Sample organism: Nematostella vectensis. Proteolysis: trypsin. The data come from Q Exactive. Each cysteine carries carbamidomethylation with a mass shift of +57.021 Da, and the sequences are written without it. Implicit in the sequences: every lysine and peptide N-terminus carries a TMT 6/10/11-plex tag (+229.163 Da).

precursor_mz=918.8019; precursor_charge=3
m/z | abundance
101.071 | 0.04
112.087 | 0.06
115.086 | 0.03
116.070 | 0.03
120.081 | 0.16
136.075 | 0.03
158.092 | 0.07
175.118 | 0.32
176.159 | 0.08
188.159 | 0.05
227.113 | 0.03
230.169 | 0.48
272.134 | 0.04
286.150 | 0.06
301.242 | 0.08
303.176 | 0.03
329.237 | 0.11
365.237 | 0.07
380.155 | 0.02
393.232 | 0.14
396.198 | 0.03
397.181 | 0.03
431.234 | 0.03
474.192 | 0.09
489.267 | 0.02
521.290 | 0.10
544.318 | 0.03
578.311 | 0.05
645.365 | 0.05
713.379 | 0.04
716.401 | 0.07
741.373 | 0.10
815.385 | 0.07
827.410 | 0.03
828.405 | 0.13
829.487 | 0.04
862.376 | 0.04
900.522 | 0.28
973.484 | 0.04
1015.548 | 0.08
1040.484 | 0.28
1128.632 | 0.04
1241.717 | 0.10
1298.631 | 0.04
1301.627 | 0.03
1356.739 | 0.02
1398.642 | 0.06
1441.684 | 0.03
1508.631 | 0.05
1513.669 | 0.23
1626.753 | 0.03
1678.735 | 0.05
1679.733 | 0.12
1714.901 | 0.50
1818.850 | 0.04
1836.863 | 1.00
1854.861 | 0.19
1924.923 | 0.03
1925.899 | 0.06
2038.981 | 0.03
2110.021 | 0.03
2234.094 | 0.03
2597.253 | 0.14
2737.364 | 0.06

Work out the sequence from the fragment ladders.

The neutral mass calculated from the precursor m/z 918.8019 and charge 3+ is 2753.384 Da.

The y series goes from the C-terminus, and its starting value is water plus a proton (19.018):
y1 175.118: +156.100 = R
y2 303.176: +128.058 = Q
y3 431.234: +128.058 = Q
y4 544.318: +113.084 = L/I
y5 645.365: +101.047 = T
y6 716.401: +71.036 = A
y7 829.487: +113.086 = L/I
y8 900.522: +71.035 = A
y9 1015.548: +115.026 = D
y10 1128.632: +113.084 = L/I
y11 1241.717: +113.085 = L/I
y12 1356.739: +115.022 = D
y? 1714.901: +358.162 = a stretch that the mass alone does not identify
y? 2234.094: +519.193 = a stretch that the mass alone does not identify
MH+ minus the last y ion: 520.30 = a gap that fits Q + Y, after taking off the terminal +229.16 (order open)

b ladder from the N-terminus, baseline proton = 1.007:
b1 393.232: +392.225 = Y with the terminal +229.16
b2 521.290: +128.058 = Q
b3 578.311: +57.021 = G
b4 741.373: +163.062 = Y
b5 828.405: +87.032 = S
b7 1040.484: +212.079 = a gap that fits D + P (order open)
b? 1398.642: +358.158 = a stretch that the mass alone does not identify
b? 1513.669: +115.027 = D
b? 1626.753: +113.084 = L/I
b? 1854.861: +228.108 = a gap that fits D + L/I, or E + V, or M + P (order open)
b? 1925.899: +71.038 = A
b? 2038.981: +113.082 = L/I
b? 2110.021: +71.040 = A

Reading, N- to C-terminus: YQGYS[212.079 Da][358.158 Da]DLLDALATLQQR (unresolved stretches are given as masses). L stands for leucine or isoleucine, which have the same mass.

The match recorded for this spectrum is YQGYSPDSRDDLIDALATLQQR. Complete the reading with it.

- PD: calculated 212.080, observed 212.079
- SRD: calculated 358.160, observed 358.158
The peptide's calculated mass is 2753.382 Da.

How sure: very strong
Annotation: 101.071 imm Q; 112.087 imm R-17; 136.075 imm Y; 158.092 y1-17; 175.118 y1; 230.169 intact tag; 272.134 internal RD; 286.150 y2-17; 303.176 y2; 365.237 a1; 393.232 b1; 431.234 y3; 474.192 internal DSRD; 521.290 b2; 544.318 y4; 578.311 b3; 645.365 y5; 713.379 a4; 716.401 y6; 741.373 b4; 828.405 b5; 829.487 y7; 900.522 y8; 1015.548 y9; 1040.484 b7; 1128.632 y10; 1241.717 y11; 1356.739 y12; 1398.642 b10; 1513.669 b11; 1626.753 b12; 1714.901 y15; 1836.863 b14-18; 1854.861 b14; 1925.899 b15; 2038.981 b16; 2110.021 b17; 2234.094 y20